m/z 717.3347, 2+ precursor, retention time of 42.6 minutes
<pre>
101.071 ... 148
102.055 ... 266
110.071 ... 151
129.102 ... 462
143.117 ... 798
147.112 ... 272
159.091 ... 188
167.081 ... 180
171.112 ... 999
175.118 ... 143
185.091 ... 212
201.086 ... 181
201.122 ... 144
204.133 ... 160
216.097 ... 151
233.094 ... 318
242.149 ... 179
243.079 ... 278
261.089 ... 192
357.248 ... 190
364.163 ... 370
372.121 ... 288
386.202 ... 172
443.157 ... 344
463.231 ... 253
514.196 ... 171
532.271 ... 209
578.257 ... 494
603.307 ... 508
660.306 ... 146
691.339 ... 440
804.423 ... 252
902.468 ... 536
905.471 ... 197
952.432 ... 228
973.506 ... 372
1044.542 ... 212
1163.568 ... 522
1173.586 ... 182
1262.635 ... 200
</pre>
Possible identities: {"EMEAAWLAEQQK": "90%"}
Elemental formula: C62H96N16O21S
Calculated mass: 1432.6657 Da
Intensity explained: 44%
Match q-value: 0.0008
Protein match: Cilia- and flagella-associated protein 53 (LOC116300754, A0A6P8IFR8)
Location: 252-263
Residues whose order the peaks leave open: E1-M2, W6-L7, E9-Q11
Matched peaks:
Q immonium: 101.071
a1+: 102.055
y1-H2O+: 129.102
y1+: 147.112
W immonium: 159.091
a2+: 233.094
b2-H2O+: 243.079
b2+: 261.089
b3-H2O+: 372.121
y3-NH3+: 386.202
b4-H2O+: 443.157
b5-H2O+: 514.196
y4+: 532.271
y5+: 603.307
y7+: 902.468
y8+: 973.506
y9+: 1044.542
y10+: 1173.586

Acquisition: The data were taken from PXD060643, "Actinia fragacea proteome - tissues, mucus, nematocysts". Sample origin: Actinia fragacea. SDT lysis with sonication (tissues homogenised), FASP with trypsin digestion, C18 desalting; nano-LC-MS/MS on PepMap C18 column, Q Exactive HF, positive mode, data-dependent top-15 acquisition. Digested with trypsin. For these measurements the instrument was Q Exactive HF and fragmentation was done by HCD.